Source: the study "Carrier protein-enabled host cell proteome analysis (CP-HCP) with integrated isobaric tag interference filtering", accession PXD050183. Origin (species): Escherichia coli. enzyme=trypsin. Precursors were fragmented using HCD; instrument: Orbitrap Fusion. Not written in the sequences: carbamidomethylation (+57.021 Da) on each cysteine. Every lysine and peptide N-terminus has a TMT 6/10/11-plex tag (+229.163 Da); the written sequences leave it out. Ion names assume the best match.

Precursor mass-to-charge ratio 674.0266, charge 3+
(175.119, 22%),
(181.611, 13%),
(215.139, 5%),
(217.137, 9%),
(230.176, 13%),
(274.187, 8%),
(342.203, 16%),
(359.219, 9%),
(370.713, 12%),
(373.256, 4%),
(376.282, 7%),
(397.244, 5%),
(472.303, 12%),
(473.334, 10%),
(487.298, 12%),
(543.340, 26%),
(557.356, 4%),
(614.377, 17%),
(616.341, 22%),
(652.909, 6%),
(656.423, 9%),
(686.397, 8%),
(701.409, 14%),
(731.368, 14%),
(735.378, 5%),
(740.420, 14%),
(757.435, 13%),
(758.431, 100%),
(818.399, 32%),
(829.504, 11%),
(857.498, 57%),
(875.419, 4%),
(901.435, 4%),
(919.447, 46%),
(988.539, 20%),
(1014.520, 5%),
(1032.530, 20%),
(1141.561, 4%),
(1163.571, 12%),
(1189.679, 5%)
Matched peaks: 175.119 [y1] | 274.187 [y2] | 373.256 [y3] | 487.298 [y4] | 616.341 [y5] | 731.368 [y6] | 818.399 [y7] | 919.447 [y8] | 1032.530 [y9] | 1163.571 [y10] | 614.377 [b4] | 701.409 [b5] | 758.431 [b6] | 857.498 [b7] | 988.539 [b8] | 901.435 [y8-H2O] | 1014.520 [y9-H2O] | 740.420 [b6-H2O] | 215.139 [internal LT]
Candidates: {"ELAASGVMLTSDENVVR": "99%"}
Modified residues: only the fixed ones | Precursor error: +3.5 ppm | Intensity explained: 68% | Bond coverage: 13 of 16 | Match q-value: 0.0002 | Protein match: Protein HflK (hflK, P0ABC8) | Position in protein: 142-158 | Measured neutral mass: 2019.058 Da | Stretches of unproven order: E1-A4